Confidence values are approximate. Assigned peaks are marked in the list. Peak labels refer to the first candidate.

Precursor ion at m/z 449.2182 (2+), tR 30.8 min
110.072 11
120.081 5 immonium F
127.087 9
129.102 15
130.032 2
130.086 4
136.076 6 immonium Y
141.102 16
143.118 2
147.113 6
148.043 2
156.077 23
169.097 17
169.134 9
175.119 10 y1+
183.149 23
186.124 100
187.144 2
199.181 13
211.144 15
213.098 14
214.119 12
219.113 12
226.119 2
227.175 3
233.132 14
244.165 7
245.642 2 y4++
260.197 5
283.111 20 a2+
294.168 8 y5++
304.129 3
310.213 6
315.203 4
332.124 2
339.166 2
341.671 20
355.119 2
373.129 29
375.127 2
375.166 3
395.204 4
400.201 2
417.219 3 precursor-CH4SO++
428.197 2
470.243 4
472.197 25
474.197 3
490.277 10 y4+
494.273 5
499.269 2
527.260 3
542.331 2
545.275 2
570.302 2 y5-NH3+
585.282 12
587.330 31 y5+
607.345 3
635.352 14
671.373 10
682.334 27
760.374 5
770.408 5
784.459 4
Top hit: M[Oxidation]YPPAFR
Match confidence: high, 90%
Alternatives: none
PTMs: oxidation on M1
Formula: C42H60N10O10S
Error: +0.4 ppm
Matched intensity: 15%
Cleavages seen: 3 of 6
Source protein: Thromboxane-A synthase (Tbxas1, P36423)
Protein's organism: Mus musculus
Order not shown by the fragments: M1-Y2, P4-F6

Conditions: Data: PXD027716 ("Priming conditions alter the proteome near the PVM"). Species of origin: Mus musculus. Sample conditions: strain: T. gondii ME49 expressing GFP and luciferase; material: bone marrow-derived dendritic cells; treatment: Toxoplasma gondii infection; time: 2 h post-infection. Cleaved with trypsin. Mass spectrometer Q Exactive HF, fragmentation HCD.